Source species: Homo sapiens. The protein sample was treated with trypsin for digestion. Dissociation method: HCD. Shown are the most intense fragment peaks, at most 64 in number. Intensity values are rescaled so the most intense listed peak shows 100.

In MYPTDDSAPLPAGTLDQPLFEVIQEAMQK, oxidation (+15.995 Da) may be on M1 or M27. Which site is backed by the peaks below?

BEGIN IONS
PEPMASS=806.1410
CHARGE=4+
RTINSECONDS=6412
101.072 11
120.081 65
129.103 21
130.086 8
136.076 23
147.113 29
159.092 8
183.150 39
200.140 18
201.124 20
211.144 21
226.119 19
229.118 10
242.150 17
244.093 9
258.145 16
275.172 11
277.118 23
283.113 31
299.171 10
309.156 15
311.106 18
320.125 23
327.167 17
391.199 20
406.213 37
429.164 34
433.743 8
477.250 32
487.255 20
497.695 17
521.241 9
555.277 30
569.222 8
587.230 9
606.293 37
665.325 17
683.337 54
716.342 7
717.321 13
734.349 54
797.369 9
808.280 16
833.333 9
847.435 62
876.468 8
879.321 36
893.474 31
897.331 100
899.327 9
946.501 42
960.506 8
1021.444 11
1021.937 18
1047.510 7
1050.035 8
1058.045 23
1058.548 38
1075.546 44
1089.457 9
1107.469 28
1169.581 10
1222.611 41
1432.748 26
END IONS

The ion evidence from y6 at 734.349, y7 at 847.435 and b8 at 897.331 matches a modified M1 and not a modification on M27. M(ox)YPTDDSAPLPAGTLDQPLFEVIQEAMQK, with M1 as the site.

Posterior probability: 99%
Assigned peaks: 147.113 y1, 275.172 y2, 406.213 y3, 477.250 y4, 606.293 y5, 734.349 y6, 847.435 y7, 946.501 y8, 1075.546 y9, 1222.611 y10, 1432.748 y12, 1058.045 y19^2, 311.106 b2, 897.331 b8, 1107.469 b10, 129.103 y1-H2O, 130.086 y1-NH3, 258.145 y2-NH3, 716.342 y6-H2O, 717.321 y6-NH3, 808.280 b7-H2O, 833.333 b8-CH4SO, 879.321 b8-H2O, 1089.457 b10-H2O, 283.113 a2, 183.150 int(PL-CO), 201.124 int(LD-CO), 211.144 int(PL), 226.119 int(QP), 229.118 int(LD), 242.150 int(IQ), 244.093 int(DQ), 277.118 int(FE), 327.167 int(PAGT), 429.164 int(PTDD), 487.255 int(PLFE), 555.277 int(PAGTLD), 587.230 int(PTDDSA), 101.072 imm(Q), 120.081 imm(F), 136.076 imm(Y), 1058.548 y19^2 iso1